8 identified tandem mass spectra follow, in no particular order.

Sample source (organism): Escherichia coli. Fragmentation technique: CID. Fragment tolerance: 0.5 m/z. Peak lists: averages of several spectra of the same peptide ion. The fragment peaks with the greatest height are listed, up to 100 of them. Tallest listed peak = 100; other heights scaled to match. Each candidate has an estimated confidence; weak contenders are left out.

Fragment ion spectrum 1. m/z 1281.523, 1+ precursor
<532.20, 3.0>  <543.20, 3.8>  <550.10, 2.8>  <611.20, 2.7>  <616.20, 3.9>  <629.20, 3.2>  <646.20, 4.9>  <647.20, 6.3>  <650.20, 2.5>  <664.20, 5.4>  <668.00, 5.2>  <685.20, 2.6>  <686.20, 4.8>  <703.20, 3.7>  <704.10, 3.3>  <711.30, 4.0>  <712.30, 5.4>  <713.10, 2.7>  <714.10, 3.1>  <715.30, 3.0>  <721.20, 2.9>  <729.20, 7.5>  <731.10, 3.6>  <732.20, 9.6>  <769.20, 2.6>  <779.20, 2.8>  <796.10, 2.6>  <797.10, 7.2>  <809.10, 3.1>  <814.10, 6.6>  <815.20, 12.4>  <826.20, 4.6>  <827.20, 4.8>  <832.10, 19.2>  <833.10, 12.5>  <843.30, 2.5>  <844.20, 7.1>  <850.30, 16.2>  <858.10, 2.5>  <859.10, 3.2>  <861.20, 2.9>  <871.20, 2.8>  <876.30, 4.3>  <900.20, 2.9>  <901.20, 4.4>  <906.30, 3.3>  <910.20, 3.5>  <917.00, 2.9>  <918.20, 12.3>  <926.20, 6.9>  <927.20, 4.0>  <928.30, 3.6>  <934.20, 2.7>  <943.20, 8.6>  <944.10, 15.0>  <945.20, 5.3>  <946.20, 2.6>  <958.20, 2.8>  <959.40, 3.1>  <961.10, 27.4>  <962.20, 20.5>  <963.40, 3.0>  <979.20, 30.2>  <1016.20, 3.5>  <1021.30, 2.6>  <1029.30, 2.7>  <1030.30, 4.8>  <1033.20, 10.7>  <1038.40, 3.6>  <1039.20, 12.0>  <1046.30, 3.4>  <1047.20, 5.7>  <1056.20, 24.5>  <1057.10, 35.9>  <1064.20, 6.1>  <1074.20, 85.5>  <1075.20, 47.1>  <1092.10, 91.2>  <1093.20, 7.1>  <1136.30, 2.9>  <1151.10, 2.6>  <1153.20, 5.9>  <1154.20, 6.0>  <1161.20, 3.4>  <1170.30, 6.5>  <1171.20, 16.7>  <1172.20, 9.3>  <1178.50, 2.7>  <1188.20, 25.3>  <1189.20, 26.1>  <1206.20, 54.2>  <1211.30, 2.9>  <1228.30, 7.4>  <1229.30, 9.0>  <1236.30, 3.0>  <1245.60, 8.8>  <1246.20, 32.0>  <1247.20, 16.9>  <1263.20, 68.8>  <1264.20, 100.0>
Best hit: FTDGENGEEING [very strong]
Formula: C52H76N14O24 | Protein: Peptide methionine sulfoxide reductase MsrB (msrB, P0A746) | Location: 126-137
Labelled peaks:
732.20: y7
832.10: b8-H2O
833.10: b8-H2O 13C
850.30: b8
918.20: y9
961.10: b9-H2O
962.20: b9-H2O 13C
979.20: b9
1033.20: y10
1074.20: b10-H2O
1075.20: b10-H2O 13C
1188.20: b11-H2O
1206.20: b11

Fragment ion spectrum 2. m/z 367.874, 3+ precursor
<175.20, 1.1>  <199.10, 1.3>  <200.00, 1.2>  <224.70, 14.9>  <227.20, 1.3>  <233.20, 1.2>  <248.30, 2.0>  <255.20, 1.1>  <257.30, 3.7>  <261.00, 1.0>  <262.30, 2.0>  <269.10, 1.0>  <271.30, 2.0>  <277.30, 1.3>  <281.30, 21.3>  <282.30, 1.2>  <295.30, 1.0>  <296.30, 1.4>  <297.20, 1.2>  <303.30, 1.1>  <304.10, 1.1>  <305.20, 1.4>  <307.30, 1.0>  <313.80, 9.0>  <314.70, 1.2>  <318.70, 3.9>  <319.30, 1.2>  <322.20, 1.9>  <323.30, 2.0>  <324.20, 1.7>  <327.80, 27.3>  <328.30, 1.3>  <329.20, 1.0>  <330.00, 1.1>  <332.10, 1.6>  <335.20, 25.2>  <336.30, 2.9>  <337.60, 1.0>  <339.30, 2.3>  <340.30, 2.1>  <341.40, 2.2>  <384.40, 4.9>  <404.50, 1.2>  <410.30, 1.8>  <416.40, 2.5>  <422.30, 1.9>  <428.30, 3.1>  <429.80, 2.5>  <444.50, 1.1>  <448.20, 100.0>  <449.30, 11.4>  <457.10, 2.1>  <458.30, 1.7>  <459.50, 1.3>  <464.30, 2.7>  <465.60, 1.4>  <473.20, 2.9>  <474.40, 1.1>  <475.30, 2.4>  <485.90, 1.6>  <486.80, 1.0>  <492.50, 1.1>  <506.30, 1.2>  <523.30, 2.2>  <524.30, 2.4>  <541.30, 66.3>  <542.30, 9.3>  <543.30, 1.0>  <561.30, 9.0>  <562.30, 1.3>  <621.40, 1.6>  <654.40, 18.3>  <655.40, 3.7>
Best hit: DKPSLIIC[+57.0215]R [very strong]
Formula: C47H84N14O14S | Protein: Transketolase 2 (tktB, P33570) | Location: 235-243
Labelled peaks:
224.70: y3(2+)
281.30: y4(2+)
318.70: b6-H2O(2+)
327.80: b6(2+)
335.20: y2
384.40: b7(2+)
428.30: b4
429.80: y7(2+)
448.20: y3
449.30: y3 13C
464.30: b8(2+)
523.30: b5-H2O
524.30: b5-NH3
541.30: b5
542.30: b5 13C
561.30: y4
562.30: y4 13C
654.40: b6
655.40: b6 13C

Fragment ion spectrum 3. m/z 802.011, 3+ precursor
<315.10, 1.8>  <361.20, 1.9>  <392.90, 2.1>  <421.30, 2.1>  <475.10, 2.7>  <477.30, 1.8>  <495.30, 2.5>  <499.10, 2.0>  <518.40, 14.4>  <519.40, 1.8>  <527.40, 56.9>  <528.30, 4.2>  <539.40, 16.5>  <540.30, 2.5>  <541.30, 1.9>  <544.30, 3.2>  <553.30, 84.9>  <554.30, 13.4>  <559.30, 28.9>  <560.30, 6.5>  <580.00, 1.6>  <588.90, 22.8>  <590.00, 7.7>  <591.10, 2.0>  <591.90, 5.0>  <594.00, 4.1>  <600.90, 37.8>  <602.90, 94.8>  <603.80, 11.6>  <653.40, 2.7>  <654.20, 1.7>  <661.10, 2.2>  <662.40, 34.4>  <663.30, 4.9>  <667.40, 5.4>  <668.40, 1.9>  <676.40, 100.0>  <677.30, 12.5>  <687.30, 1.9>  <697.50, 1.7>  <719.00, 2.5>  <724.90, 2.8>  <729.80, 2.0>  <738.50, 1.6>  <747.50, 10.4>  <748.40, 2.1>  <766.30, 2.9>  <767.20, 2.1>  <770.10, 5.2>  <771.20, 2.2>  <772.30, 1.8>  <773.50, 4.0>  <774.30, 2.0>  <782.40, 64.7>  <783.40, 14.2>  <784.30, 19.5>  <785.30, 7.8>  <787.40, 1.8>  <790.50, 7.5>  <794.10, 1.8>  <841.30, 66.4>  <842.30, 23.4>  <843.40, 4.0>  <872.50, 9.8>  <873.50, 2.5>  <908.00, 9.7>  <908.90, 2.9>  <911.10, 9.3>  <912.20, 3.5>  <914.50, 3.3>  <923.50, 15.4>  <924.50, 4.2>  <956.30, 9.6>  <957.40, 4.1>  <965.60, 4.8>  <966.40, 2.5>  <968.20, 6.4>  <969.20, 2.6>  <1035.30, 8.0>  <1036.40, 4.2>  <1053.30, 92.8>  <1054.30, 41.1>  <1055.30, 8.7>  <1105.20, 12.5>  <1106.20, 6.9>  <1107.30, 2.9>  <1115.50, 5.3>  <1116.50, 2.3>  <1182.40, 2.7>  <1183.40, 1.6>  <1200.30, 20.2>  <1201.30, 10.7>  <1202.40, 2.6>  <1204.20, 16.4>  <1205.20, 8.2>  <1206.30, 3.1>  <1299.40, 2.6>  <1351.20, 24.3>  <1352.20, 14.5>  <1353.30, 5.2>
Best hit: C[+39.9949]GNC[+57.0215]DAHLGHVFPDGPQPTGER [very strong]
Protein: Peptide methionine sulfoxide reductase MsrB (msrB, P0A746) | Location: 95-116
Labelled peaks:
475.10: b4
527.40: y10(2+)
553.30: b10(2+)
559.30: y5
560.30: y5 13C
600.90: y11(2+)
602.90: b11(2+)
661.10: b6
676.40: b12(2+)
747.50: y14(2+)
766.30: y7-H2O
782.40: b14(2+)
784.30: y7
785.30: y7 13C
841.30: y8
842.30: y8 13C
872.50: y16(2+)
908.00: y17(2+)
911.10: b8
912.20: b8 13C
923.50: b17(2+)
956.30: y9
957.40: y9 13C
968.20: b9
969.20: b9 13C
1035.30: y10-H2O
1036.40: y10-H2O 13C
1053.30: y10
1054.30: y10 13C
1105.20: b10
1106.20: b10 13C
1115.50: b21(2+)
1200.30: y11
1201.30: y11 13C
1204.20: b11
1205.20: b11 13C
1299.40: y12
1351.20: b12
1352.20: b12 13C

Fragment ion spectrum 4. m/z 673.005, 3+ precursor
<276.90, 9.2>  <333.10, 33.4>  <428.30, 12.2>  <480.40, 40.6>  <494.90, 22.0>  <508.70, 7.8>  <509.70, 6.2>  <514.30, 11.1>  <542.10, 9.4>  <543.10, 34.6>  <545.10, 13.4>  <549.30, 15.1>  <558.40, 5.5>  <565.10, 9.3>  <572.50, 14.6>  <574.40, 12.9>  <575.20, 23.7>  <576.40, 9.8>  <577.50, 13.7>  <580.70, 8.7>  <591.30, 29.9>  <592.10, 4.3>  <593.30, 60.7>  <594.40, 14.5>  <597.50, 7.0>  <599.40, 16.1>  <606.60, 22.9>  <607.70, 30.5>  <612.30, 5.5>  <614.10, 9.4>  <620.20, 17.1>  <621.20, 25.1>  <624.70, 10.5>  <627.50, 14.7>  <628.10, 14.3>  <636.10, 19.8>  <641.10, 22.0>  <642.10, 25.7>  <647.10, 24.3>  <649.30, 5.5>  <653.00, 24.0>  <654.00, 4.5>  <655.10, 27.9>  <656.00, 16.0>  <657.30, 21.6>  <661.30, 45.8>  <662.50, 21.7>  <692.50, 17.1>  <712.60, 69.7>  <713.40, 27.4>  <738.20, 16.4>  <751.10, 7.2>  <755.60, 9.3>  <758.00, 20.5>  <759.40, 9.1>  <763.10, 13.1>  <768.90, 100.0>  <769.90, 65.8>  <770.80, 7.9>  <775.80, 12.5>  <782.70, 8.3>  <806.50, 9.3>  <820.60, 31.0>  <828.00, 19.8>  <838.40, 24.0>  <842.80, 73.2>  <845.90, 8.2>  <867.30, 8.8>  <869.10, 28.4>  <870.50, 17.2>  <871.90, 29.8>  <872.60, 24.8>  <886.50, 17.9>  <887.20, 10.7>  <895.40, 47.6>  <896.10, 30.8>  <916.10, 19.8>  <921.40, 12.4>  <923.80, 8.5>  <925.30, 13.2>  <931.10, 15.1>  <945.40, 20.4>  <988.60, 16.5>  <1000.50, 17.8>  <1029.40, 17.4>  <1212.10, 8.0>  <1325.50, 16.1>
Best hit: GGLPGC[+57.0215]VEVC[+57.0215]PAGAVIFGTR [very strong]
Formula: C87H141N25O26S2 | Protein: Hydrogenase-2 operon protein HybA (hybA, P0AAJ8) | Location: 188-207
Labelled peaks:
333.10: y3
480.40: y4
494.90: y10(2+)
542.10: b6
575.20: y11(2+) or y5-H2O
593.30: y5
594.40: y5 13C
599.40: b12(2+)
641.10: b7
692.50: y6
712.60: b15(2+)
738.20: y14(2+)
820.60: y8
842.80: b17(2+)
895.40: y17(2+)
988.60: y10
1029.40: b10
1325.50: b14

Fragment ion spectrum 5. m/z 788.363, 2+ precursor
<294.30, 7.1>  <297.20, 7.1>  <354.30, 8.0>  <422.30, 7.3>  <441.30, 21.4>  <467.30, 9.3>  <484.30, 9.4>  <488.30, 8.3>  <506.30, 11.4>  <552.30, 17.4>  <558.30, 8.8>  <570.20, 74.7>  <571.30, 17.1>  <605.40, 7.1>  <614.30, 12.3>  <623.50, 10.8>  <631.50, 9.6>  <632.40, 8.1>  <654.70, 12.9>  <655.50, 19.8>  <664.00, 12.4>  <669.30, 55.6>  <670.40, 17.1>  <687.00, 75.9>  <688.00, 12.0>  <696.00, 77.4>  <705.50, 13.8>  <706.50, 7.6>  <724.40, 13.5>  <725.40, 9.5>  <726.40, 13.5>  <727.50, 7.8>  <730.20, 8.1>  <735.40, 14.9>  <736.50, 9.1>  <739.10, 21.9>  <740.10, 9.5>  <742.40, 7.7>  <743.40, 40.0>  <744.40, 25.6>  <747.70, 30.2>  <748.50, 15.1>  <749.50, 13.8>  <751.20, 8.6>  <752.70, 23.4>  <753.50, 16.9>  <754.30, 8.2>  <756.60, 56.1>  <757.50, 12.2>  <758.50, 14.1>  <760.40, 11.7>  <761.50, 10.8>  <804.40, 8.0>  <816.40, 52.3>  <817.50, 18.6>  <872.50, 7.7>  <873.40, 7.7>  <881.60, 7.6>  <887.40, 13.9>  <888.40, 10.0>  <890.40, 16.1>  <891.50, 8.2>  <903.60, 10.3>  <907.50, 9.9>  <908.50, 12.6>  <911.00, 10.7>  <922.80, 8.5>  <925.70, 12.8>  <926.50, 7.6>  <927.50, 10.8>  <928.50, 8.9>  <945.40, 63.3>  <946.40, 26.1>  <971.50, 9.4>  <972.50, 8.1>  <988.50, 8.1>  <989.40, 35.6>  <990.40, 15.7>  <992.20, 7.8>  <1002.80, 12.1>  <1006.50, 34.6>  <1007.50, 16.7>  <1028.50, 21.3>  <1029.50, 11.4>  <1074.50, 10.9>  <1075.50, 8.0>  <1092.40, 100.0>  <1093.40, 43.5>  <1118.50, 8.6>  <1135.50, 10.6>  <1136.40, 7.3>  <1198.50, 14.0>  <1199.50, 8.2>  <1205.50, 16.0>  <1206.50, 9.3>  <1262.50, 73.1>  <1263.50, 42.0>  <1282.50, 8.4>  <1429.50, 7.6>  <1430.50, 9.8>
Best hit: ANQGIM[+15.9949]EFVEM[+15.9949]FK [very strong]
Formula: C69H106N16O22S2 | Protein: Serine/threonine kinase YeaG (yeaG, P0ACY3) | Location: 254-266
Labelled peaks:
294.30: y2
297.20: b3-NH3
441.30: y3
484.30: b5
570.20: y4
571.30: y4 13C
669.30: y5
670.40: y5 13C
696.00: y11(2+)
742.40: b7-H2O
760.40: b7
816.40: y6
817.50: y6 13C
907.50: b8
945.40: y7
946.40: y7 13C
988.50: b9-H2O
989.40: b9-NH3
990.40: b9-NH3 13C
1006.50: b9
1007.50: b9 13C
1092.40: y8
1093.40: y8 13C
1118.50: b10-NH3
1135.50: b10
1136.40: b10 13C
1205.50: y9
1206.50: y9 13C
1262.50: y10
1263.50: y10 13C
1282.50: b11
1429.50: b12

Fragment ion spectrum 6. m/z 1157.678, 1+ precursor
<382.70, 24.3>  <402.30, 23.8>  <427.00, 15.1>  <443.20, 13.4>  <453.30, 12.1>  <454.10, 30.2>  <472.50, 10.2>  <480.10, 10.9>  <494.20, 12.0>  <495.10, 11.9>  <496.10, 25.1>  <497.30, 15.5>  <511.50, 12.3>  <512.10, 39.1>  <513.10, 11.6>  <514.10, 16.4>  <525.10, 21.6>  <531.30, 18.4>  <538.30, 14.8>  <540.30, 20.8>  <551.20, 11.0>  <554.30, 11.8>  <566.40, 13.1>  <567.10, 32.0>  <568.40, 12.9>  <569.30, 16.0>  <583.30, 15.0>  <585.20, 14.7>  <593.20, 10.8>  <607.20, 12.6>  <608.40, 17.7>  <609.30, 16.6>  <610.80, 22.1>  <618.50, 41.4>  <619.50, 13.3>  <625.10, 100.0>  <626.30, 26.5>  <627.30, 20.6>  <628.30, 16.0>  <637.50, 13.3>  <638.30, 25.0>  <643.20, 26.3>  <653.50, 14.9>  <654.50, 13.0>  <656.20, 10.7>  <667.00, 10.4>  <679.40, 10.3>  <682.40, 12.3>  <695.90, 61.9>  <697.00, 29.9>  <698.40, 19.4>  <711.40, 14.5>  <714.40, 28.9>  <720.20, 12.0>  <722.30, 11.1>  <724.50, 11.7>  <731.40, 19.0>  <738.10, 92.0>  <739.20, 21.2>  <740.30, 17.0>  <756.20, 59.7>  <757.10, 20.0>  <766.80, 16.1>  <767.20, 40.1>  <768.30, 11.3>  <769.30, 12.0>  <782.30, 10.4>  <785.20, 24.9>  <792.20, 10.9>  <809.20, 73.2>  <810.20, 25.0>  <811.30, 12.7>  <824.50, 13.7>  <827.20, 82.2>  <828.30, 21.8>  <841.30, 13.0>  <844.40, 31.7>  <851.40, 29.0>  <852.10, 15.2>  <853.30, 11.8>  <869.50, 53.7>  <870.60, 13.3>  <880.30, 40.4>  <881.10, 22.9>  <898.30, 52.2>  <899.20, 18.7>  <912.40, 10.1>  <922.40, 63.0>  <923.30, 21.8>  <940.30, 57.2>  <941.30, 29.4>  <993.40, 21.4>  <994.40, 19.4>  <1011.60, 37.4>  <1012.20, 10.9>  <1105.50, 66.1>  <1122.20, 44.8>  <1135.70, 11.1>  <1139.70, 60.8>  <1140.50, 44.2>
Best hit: ALEIISELAAK [very strong]
Formula: C52H92N12O17 | Protein: Nitrogen regulatory protein (ptsN, P69829) | Location: 31-41
Labelled peaks:
402.30: y4
512.10: a5
531.30: y5
540.30: b5
618.50: y6
619.50: y6 13C
731.40: y7
756.20: b7
757.10: b7 13C
844.40: y8
851.40: b8-H2O
869.50: b8
870.60: b8 13C
922.40: b9-H2O
923.30: b9-H2O 13C
940.30: b9
941.30: b9 13C
1011.60: b10
1139.70: p-H2O

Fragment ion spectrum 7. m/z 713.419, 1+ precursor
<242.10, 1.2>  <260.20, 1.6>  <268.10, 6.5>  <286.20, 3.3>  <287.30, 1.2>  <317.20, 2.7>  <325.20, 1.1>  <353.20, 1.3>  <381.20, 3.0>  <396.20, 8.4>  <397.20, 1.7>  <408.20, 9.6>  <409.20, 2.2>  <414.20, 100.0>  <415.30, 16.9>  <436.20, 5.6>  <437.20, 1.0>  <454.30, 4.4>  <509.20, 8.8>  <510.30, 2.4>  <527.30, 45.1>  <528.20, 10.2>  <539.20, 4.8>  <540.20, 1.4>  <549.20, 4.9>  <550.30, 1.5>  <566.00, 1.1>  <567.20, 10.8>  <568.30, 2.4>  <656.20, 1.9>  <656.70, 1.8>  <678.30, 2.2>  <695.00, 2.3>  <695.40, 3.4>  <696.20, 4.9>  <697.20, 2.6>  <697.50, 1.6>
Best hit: GEIPGLK [very strong]
Formula: C32H56N8O10 | Protein: Small ribosomal subunit protein uS14 (rpsN, P0AG59) | Location: 91-97
Labelled peaks:
396.20: y4-H2O
397.20: y4-H2O 13C
414.20: y4
415.30: y4 13C
436.20: b5-H2O
437.20: b5-H2O 13C
527.30: y5
528.20: y5 13C
549.20: b6-H2O
550.30: b6-H2O 13C
567.20: b6
568.30: b6 13C
695.40: p-H2O

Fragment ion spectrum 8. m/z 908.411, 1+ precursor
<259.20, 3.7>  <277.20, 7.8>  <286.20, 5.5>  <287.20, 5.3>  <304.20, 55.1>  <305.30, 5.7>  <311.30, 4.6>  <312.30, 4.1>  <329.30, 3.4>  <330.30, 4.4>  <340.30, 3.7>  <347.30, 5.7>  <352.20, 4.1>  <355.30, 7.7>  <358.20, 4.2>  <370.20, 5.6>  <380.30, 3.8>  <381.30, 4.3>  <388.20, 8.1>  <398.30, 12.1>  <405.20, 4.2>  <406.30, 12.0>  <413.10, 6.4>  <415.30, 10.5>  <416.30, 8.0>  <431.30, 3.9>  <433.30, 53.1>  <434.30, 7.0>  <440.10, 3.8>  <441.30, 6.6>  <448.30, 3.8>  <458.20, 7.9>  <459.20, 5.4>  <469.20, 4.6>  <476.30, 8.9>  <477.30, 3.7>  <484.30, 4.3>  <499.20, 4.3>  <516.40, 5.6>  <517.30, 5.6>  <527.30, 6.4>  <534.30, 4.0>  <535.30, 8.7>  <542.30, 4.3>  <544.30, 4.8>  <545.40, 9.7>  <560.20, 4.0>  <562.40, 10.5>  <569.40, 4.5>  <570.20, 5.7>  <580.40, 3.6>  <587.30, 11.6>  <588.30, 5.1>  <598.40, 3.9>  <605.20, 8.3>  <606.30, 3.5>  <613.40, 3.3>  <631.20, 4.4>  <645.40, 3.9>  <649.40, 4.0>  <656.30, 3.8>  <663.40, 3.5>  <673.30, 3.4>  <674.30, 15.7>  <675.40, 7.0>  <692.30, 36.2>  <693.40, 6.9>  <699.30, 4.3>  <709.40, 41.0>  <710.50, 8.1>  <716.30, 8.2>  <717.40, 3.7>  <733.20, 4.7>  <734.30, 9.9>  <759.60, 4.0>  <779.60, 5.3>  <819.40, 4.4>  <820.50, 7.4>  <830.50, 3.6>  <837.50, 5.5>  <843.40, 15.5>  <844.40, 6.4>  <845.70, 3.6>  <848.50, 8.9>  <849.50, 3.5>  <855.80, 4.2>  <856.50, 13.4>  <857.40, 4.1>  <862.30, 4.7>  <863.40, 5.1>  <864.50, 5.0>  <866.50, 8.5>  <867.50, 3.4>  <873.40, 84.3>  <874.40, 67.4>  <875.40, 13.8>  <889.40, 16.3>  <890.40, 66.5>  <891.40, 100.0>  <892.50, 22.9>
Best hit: AQFEEER [very strong]
Formula: C38H57N11O15 | Protein: Elongation factor Ts (tsf, P0A6P1) | Location: 113-119
Labelled peaks:
304.20: y2
415.30: y3-H2O
433.30: y3
434.30: y3 13C
476.30: b4
477.30: b4 13C
562.40: y4
587.30: b5-H2O
588.30: b5-H2O 13C
605.20: b5
606.30: b5 13C
692.30: y5-NH3
693.40: y5-NH3 13C
709.40: y5
710.50: y5 13C
716.30: b6-H2O
717.40: b6-H2O 13C
734.30: b6
890.40: p-H2O